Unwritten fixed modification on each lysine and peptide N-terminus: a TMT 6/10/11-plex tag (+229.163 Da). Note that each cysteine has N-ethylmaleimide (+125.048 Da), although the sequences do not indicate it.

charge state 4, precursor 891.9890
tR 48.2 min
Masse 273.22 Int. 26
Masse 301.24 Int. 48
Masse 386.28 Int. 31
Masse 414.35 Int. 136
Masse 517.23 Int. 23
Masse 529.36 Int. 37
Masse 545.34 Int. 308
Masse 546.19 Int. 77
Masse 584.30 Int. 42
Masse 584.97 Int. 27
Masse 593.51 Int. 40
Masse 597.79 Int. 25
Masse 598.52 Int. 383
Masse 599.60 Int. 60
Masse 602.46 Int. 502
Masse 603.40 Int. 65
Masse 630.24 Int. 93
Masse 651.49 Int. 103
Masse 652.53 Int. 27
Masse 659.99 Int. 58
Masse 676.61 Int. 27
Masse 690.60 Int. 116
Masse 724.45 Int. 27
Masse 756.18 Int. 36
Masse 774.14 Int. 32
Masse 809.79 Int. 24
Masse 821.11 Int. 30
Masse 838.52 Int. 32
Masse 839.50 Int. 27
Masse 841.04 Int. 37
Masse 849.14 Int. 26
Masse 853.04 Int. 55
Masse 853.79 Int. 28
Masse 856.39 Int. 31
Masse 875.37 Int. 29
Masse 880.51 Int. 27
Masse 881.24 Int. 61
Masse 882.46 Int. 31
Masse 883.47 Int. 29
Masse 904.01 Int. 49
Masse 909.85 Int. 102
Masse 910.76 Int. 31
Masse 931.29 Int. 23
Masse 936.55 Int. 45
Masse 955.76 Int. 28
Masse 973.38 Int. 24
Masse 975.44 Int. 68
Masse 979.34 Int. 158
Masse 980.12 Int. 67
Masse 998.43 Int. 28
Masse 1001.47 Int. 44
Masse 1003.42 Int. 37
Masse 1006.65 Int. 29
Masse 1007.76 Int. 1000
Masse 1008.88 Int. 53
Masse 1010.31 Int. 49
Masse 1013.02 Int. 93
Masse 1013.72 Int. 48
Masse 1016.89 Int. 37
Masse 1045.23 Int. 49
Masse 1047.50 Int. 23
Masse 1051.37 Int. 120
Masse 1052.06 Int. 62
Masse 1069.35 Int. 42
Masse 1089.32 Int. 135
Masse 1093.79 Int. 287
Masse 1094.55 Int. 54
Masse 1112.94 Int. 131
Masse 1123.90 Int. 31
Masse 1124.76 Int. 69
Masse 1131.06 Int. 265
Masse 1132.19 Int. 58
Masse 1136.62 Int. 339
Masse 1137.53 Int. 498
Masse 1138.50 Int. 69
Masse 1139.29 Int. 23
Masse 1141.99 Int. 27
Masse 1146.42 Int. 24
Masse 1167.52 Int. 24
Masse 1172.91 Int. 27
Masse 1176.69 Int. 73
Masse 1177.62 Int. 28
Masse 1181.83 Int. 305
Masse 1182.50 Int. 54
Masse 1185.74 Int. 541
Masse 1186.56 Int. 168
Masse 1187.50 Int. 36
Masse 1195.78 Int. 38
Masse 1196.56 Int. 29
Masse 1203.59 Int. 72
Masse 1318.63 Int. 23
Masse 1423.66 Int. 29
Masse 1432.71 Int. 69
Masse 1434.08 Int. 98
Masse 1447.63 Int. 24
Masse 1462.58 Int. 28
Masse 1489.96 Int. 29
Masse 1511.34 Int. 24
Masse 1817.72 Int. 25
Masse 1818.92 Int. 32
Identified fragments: 529.36 = y5; 630.24 = y6; 1203.59 = y9; 602.46 = y9++; 1318.63 = y10; 1447.63 = y11; 853.04 = y14++; 1093.79 = y19++; 1137.53 = y20++; 1185.74 = y21++; 909.85 = y22+++; 1007.76 = y25+++; 1089.32 = y27+++; 301.24 = b1; 414.35 = b2; 545.34 = b3; 838.52 = b6; 1195.78 = b7; 598.52 = b7++; 690.60 = b9++; 1181.83 = b19++; 979.34 = b22+++; 1013.02 = b23+++; 1131.06 = b27+++; 386.28 = a2; 517.23 = a3; 1051.37 = y26+++ or b17-NH3++; 546.19 = b3 isotope
Ranked matches:
#1 ALMPPVKPSPGPETSAVEDSKETPAGER (confidence 99%)
Modified residues: only the fixed ones; Formula: C147[13C]12H261N36[15N]3O50S; Calculated mass: 3563.9114 Da; Bond coverage: 14 of 27; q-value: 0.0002; Source protein: Pleckstrin homology domain-containing family O member 2 (Plekho2, Q8K124); Position in protein: 203-230; Taxon: Mus musculus

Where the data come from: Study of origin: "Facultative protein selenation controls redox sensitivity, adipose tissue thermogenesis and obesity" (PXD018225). Derived from Mus musculus. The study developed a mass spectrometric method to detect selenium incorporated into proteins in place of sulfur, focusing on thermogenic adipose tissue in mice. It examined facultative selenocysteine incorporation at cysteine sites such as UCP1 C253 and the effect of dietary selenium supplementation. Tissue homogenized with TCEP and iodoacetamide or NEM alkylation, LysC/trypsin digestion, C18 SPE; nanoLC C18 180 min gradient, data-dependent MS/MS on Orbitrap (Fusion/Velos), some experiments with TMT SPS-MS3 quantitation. The digest was prepared with trypsin. Setup: LTQ Orbitrap Velos, CID. Low-resolution MS/MS; allow 0.5 m/z on fragment masses.